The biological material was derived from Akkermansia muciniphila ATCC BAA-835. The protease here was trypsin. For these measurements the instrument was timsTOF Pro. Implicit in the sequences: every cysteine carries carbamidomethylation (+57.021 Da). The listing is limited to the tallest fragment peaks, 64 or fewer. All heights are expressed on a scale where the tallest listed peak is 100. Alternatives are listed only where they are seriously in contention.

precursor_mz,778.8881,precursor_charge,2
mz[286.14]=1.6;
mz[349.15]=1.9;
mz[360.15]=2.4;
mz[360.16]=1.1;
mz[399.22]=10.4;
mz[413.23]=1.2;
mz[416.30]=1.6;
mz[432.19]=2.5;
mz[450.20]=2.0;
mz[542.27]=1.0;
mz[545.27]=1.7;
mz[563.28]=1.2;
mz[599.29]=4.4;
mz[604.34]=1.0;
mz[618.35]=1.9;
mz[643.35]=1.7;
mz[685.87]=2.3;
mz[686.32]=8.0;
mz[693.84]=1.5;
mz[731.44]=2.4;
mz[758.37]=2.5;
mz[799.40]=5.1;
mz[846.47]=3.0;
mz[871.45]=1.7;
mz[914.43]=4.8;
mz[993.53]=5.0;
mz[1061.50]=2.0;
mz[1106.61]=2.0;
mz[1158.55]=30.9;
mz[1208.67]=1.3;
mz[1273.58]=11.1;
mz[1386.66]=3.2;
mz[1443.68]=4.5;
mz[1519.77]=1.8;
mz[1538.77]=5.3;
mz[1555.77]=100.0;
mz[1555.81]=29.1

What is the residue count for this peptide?
It contains 14 residues.

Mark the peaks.
1158.55 (y10); 1273.58 (y11); 399.22 (b4); 686.32 (y6); 799.40 (y7); 914.43 (y8); 1443.68 (y13); 599.29 (y5); 1386.66 (y12); 758.37 (b7); 360.15 (DPF internal); 1061.50 (y9); 871.45 (b8); 643.35 (b6); 286.14 (GLD internal); 693.84 (y12(2+)); 413.23 (y3); 542.27 (y4)

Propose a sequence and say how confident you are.
LGLDPFDLSGETHR
Confidence: near certain, 99%

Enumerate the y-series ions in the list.
y3, y4, y5, y6, y7, y8, y9, y10, y11, y12 and y13.